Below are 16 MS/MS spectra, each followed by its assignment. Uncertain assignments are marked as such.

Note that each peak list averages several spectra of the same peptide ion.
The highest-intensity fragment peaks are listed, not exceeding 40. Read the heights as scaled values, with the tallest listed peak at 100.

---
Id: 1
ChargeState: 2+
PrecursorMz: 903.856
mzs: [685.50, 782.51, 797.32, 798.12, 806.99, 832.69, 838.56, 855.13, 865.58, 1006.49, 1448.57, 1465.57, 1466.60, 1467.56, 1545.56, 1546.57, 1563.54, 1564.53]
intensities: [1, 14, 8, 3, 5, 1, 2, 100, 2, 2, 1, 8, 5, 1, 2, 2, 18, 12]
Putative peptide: RDRS[Phospho]ENS[Phospho]VENTDPK
Reliability: 0.65
Could also be: RDRS[Phospho]ENSVENT[Phospho]DPK [0.15]; RDRSENS[Phospho]VENT[Phospho]DPK [0.10]
Same sequence; the site is what is uncertain.
Fragment matches for the leading candidate: b11 1448.57; b12 1563.54; b12++ 782.51; b8-H3PO4 1006.49; b12-H3PO4 1465.57; b12-H2O 1545.56; p-H3PO4++ 855.13; b12-H3PO4 isotope 1466.60; b12 isotope 1564.53

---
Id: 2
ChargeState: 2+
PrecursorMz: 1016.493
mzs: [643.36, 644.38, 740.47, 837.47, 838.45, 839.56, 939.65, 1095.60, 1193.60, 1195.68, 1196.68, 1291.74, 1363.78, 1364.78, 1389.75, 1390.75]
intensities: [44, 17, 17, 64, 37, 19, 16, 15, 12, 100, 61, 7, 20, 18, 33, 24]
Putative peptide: DREEIPVVSGIPAPWLS[Phospho]S
Reliability: 0.85
Could also be: DREEIPVVSGIPAPWLSS[Phospho] [0.05]
Same sequence; the site is what is uncertain.
Residues whose order the peaks leave open: D1-I5, P6-V7, V8-I11, P12-A13, P14-S18
Fragment matches for the leading candidate: y7 837.47; y11 1193.60; y13 1389.75; b5 643.36; b11 1195.68; b13 1363.78; y11-H3PO4 1095.60; y13-H3PO4 1291.74; b6 or y6 740.47; b5 isotope 644.38; y7 isotope 838.45; b11 isotope 1196.68; b13 isotope 1364.78; y13 isotope 1390.75

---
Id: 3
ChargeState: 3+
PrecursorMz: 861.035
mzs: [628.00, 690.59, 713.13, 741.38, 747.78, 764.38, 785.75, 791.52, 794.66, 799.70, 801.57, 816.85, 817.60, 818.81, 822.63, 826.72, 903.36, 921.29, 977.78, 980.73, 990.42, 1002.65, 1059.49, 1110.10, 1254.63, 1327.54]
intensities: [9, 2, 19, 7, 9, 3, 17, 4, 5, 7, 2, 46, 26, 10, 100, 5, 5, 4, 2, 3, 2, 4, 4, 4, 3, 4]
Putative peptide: LNHMQHIQHDGIS[Phospho]SMEHMNNK
Reliability: 0.65
Could also be: LNHMQHIQHDGISS[Phospho]MEHMNNK [0.25]
Same sequence; the site is what is uncertain.
Protein match: Protein DOP1 homolog PFC0245c (PFC0245c, O97239)
Fragment matches for the leading candidate: y7 903.36; y8 990.42; y11 1327.54; y19+++ 785.75; b8 1002.65; b10 1254.63; b10++ 628.00; b12++ 713.13; y9-H3PO4 1059.49; y13-H3PO4++ 741.38; b13-H3PO4++ 747.78

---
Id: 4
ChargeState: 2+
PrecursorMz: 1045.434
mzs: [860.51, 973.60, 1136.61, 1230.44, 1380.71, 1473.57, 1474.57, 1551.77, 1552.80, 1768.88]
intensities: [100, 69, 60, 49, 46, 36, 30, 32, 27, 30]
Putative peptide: SHFS[Phospho]GDNEYIQDQLSNR
Reliability: 0.55
Could also be: S[Phospho]HFSGDNEYIQDQLSNR [0.35]
Same sequence; the site is what is uncertain.
Protein match: Protein PFC0760c (PFC0760c, O77384)
Fragment matches for the leading candidate: y7 860.51; y8 973.60; y9 1136.61; y13 1551.77; b10 1230.44; b12 1473.57; b12 isotope 1474.57; y13 isotope 1552.80

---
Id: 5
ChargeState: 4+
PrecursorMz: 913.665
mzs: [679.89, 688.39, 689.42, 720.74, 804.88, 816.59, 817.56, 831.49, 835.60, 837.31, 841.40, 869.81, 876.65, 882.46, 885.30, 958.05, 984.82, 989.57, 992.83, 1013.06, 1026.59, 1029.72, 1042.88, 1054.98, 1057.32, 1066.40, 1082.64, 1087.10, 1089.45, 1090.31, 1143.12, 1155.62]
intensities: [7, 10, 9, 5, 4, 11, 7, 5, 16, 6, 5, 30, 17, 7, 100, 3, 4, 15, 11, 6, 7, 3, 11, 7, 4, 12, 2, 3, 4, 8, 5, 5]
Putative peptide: FMNKS[Phospho]KEGLNNINGEKNDDNNS[Phospho]IVKVEESPK
Reliability: 0.40
Could also be: FMNKS[Phospho]KEGLNNINGEKNDDNNSIVKVEES[Phospho]PK [0.35]; FMNKSKEGLNNINGEKNDDNNS[Phospho]IVKVEES[Phospho]PK [0.15]
Same sequence; the site is what is uncertain.
Protein match: P-type sodium-transporting ATPase4 (ATP4, A0A143ZZK9)
Fragment matches for the leading candidate: y7 816.59; y17++ 1013.06; y15-H3PO4++ 835.60; y18-H3PO4++ 992.83; b12-H3PO4++ 679.89; b19-H3PO4++ 1066.40; y6 or b5 688.39; y7 isotope 817.56

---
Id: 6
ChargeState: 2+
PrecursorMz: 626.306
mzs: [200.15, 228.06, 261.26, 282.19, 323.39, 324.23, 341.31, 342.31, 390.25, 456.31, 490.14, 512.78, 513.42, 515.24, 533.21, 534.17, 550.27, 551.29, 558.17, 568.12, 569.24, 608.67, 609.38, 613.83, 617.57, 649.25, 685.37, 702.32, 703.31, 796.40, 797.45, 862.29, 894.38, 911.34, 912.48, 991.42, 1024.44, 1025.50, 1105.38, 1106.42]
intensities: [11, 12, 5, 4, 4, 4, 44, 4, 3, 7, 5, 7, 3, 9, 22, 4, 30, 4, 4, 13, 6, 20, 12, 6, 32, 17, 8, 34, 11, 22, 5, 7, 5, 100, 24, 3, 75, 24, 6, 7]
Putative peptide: NLIDFVC[Carbamidomethyl]ENK
Reliability: 0.99
Residues whose order the peaks leave open: N1-L2
Fragment matches: y2 261.26; y3 390.25; y4 550.27; y5 649.25; y6 796.40; y7 911.34; y8 1024.44; y8++ 512.78; b2 228.06; b3 341.31; b6 702.32; b7 862.29; b8 991.42; b9 1105.38; y4-NH3 533.21; y7-NH3 894.38; b6-NH3 685.37; a2 200.15; p-H2O++ 617.57; y4-NH3 isotope 534.17; y4 isotope 551.29; b6 isotope 703.31; y6 isotope 797.45; y7 isotope 912.48; y8 isotope 1025.50

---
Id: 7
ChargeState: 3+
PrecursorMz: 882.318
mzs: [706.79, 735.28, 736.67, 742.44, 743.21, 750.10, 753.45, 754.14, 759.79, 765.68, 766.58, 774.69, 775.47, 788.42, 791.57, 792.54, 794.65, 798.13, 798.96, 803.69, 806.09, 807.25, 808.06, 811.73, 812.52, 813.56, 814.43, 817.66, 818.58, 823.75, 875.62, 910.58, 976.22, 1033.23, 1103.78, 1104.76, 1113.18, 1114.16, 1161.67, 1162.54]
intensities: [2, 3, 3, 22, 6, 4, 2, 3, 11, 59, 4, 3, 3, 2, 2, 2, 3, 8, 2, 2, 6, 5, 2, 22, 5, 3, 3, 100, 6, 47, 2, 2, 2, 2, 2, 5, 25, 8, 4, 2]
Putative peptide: S[Phospho]SSC[Carbamidomethyl]NNS[Phospho]HLSYSSFDNNHGNEK
Reliability: 0.10
Could also be: S[Phospho]SS[Phospho]C[Carbamidomethyl]NNSHLSYSSFDNNHGNEK [0.10]; S[Phospho]S[Phospho]SC[Carbamidomethyl]NNSHLSYSSFDNNHGNEK [0.05]; SS[Phospho]SC[Carbamidomethyl]NNS[Phospho]HLSYSSFDNNHGNEK [0.05]
Same sequence; the site is what is uncertain.
Fragment matches for the leading candidate: y10 1161.67; b12++ 742.44; y10 isotope 1162.54

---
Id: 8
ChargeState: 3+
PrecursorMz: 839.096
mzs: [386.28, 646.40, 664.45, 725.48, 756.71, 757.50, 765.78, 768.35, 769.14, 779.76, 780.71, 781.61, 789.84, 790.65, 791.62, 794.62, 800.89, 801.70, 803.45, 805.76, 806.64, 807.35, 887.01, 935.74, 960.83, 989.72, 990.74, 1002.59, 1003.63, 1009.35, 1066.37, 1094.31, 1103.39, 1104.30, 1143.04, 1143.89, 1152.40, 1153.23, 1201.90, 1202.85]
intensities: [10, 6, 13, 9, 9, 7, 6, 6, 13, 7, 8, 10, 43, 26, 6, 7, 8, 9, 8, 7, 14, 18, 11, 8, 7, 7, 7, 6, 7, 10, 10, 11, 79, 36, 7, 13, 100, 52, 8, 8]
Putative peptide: IVGDNFLEDLDKS[Phospho]PIDKLLYK
Reliability: 0.99
Residues whose order the peaks leave open: G3-D4, L7-D9, L10-S13, P14-D16, K17-K21
Fragment matches: y5 664.45; y8 989.72; y12++ 756.71; y15++ 935.74; y16++ 1009.35; y17++ 1066.37; y19++ 1152.40; y20++ 1201.90; y20+++ 801.70; b9 1003.63; y13-H3PO4++ 765.78; y19-H2O++ 1143.04; b14-H2O++ 803.45; b19++ or y19-H3PO4++ 1103.39; p-H3PO4+++ 806.64

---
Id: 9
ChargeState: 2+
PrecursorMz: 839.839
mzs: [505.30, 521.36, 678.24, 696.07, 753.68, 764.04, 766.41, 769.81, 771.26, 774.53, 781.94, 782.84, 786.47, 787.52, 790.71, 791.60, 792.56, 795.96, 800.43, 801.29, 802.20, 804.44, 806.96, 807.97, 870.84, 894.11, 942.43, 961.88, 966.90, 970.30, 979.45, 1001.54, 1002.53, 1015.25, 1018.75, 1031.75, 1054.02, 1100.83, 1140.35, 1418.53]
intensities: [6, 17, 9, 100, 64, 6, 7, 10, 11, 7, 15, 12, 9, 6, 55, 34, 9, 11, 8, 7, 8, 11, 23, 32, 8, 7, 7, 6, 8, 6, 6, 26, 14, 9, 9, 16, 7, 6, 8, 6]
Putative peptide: [Acetyl]-MDPYES[Phospho]PSEFLNK
Reliability: 0.95
Could also be: [Acetyl]-MDPYESPS[Phospho]EFLNK [0.05]
Same sequence; the site is what is uncertain.
Residues whose order the peaks leave open: P3-E5, S6-P7, S8-E9, F10-L11, N12-K13
Fragment matches for the leading candidate: y4 521.36; y8 1001.54; y11++ 696.07; y12++ 753.68; b5 678.24; b7 942.43; b11 1418.53; b9-H2O 1140.35; p-H3PO4++ 790.71; y8 isotope 1002.53

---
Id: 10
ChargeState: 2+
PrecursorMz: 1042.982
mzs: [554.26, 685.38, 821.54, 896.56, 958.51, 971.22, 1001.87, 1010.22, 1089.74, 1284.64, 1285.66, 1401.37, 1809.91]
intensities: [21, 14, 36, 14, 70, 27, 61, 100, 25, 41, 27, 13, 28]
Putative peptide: LYS[Phospho]NDKLNVLQYYDEK
Reliability: 0.70
Could also be: LY[Phospho]SNDKLNVLQYYDEK [0.20]
Same sequence; the site is what is uncertain.
Fragment matches for the leading candidate: y4 554.26; y7 958.51; y10 1284.64; y13++ 821.54; b14 1809.91; y10 isotope 1285.66

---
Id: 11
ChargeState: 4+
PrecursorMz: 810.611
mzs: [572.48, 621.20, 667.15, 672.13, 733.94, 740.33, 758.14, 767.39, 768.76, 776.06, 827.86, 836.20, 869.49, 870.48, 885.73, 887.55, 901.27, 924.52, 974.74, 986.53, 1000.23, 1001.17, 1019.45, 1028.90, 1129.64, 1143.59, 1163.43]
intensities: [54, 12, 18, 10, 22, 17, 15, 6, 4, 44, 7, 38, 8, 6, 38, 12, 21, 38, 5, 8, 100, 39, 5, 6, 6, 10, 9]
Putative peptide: LAEKEENEGEKLGENVNDGASENS[Phospho]EDPKK
Reliability: 0.45
Could also be: LAEKEENEGEKLGENVNDGAS[Phospho]ENSEDPKK [0.45]
Same sequence; the site is what is uncertain.
Fragment matches for the leading candidate: y11++ 621.20; b10 1129.64; b15++ 836.20; b16++ 885.73; b18++ 1000.23; b18+++ 667.15; b19++ 1028.90; y11-H3PO4 1143.59; y21-H3PO4+++ 733.94; y11-H3PO4++ or y16-H3PO4+++ 572.48; b22-H2O++ or b22-NH3++ 1163.43

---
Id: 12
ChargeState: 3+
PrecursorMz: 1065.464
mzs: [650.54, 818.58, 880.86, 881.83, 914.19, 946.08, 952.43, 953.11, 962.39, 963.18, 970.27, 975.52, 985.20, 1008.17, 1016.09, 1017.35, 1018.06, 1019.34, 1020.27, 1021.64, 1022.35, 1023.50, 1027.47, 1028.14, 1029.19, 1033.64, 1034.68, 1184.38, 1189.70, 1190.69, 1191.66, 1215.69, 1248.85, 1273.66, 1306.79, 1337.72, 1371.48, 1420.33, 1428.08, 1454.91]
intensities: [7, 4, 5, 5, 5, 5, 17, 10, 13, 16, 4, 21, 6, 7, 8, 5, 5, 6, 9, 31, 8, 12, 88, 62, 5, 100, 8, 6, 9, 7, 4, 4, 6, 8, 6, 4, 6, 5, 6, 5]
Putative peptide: S[Phospho]SSDKDENTIDYGNHDFPC[Carbamidomethyl]NPAPPVPIK
Reliability: 0.45
Could also be: SSS[Phospho]DKDENTIDYGNHDFPC[Carbamidomethyl]NPAPPVPIK [0.20]; SS[Phospho]SDKDENTIDYGNHDFPC[Carbamidomethyl]NPAPPVPIK [0.20]; SSSDKDENT[Phospho]IDYGNHDFPC[Carbamidomethyl]NPAPPVPIK [0.10]
Same sequence; the site is what is uncertain.
Fragment matches for the leading candidate: y6 650.54; y8 818.58; y11 1189.70; y17++ 962.39; y18++ 1019.34; y17-H2O++ 953.11; b9-NH3 1027.47; b12-H3PO4 1337.72; y11 isotope 1190.69

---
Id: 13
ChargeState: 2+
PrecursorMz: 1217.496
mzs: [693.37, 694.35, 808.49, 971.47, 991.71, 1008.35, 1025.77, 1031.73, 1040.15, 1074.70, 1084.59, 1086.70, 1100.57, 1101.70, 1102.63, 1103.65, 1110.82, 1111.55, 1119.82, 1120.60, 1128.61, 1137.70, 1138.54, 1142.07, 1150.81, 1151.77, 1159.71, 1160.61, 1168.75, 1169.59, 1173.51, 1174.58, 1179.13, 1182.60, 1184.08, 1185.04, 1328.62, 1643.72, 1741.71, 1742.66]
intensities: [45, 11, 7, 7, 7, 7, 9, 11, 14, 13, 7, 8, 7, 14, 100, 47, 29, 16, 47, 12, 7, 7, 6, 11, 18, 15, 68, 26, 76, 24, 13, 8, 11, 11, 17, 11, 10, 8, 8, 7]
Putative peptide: TSS[Phospho]KNNNS[Phospho]IDLEYDPYTGQK
Reliability: 0.30
Could also be: T[Phospho]SSKNNNS[Phospho]IDLEYDPYTGQK [0.15]; TS[Phospho]SKNNNS[Phospho]IDLEYDPYTGQK [0.15]; T[Phospho]SS[Phospho]KNNNSIDLEYDPYTGQK [0.10]
Same sequence; the site is what is uncertain.
Fragment matches for the leading candidate: y6 693.37; y8 971.47; y9 1100.57; y11 1328.62; y17++ 1040.15; b14 1741.71; y18-H3PO4++ 1074.70; b9-H3PO4 1008.35; b14-H3PO4 1643.72; p-H3PO4++ 1168.75; b14 isotope 1742.66

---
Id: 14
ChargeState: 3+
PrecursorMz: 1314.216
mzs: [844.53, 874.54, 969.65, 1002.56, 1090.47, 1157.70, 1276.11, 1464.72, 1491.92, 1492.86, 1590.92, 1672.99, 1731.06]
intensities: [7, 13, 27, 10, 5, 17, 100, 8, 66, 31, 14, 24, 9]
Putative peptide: GNVNDDFVNDNFIYYDS[Phospho]NIDDIYDKSDEEKER
Reliability: 0.30
Could also be: GNVNDDFVNDNFIYYDSNIDDIYDKS[Phospho]DEEKER [0.25]
Same sequence; the site is what is uncertain.
Fragment matches for the leading candidate: y18++ 1157.70; b10 1090.47; b13 1464.72; y7-H2O 874.54; y8-H2O 1002.56; y16-H3PO4++ 969.65; y24-H3PO4++ 1491.92; b8-NH3 844.53

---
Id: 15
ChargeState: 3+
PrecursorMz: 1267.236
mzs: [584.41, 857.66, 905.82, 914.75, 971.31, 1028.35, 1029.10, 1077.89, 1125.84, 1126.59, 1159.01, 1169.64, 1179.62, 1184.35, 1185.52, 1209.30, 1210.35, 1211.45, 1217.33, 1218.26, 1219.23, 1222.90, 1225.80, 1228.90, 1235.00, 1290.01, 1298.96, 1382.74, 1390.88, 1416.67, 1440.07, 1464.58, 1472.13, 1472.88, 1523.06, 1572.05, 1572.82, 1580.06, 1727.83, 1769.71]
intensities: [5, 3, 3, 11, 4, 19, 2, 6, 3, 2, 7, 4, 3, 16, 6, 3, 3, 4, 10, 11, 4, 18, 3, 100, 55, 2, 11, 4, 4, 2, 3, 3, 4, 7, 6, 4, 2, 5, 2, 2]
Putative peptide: EVSDLNTYS[Phospho]DNDVNVNINNSSNNIEKENPPKDK
Reliability: 0.70
Could also be: EVSDLNT[Phospho]YSDNDVNVNINNSSNNIEKENPPKDK [0.05]
Same sequence; the site is what is uncertain.
Fragment matches for the leading candidate: y5 584.41; y15++ 857.66; y16++ 914.75; y17++ 971.31; y18++ 1028.35; y19++ 1077.89; y21++ 1184.35; y23++ 1298.96; y27++ 1572.05; y25-H3PO4++ 1390.88; y26-H3PO4++ 1472.13; y27-H3PO4++ 1523.06; y28-H3PO4++ 1580.06; y32-H2O+++ 1218.26; p-H3PO4+++ 1235.00

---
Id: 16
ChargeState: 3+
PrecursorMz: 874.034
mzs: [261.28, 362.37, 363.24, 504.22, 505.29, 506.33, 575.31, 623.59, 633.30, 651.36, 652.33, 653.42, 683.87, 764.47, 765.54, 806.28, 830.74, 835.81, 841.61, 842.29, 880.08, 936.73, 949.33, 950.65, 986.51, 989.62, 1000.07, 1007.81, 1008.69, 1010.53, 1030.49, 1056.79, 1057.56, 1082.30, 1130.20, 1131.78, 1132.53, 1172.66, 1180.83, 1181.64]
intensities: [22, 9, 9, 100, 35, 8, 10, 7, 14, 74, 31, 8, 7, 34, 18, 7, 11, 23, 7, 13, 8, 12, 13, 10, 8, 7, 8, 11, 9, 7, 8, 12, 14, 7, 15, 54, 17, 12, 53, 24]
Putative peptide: FITFNTFDNHS[Phospho]EGS[Phospho]VIFPMEK
Reliability: 0.80
Could also be: FITFNT[Phospho]FDNHSEGS[Phospho]VIFPMEK [0.10]
Same sequence; the site is what is uncertain.
Fragment matches for the leading candidate: y4 504.22; y5 651.36; y6 764.47; y8 1030.49; y15++ 949.33; y17++ 1056.79; y18++ 1130.20; y19++ 1180.83; b2 261.28; b3 362.37; b5 623.59; b8 986.51; y9-H3PO4 989.62; y16-H3PO4++ 950.65; y17-H3PO4++ 1007.81; y19-H3PO4++ 1131.78; b14-H3PO4++ 830.74; b15-H3PO4++ 880.08; b16-H3PO4++ 936.73; y5-H2O or y15+++ 633.30; p-H3PO4+++ 841.61; y4 isotope 505.29; y5 isotope 652.33; y6 isotope 765.54

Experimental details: The sample was taken from Plasmodium falciparum. MS/MS fragmentation: CID. Expect fragment mass errors of up to 0.5 m/z.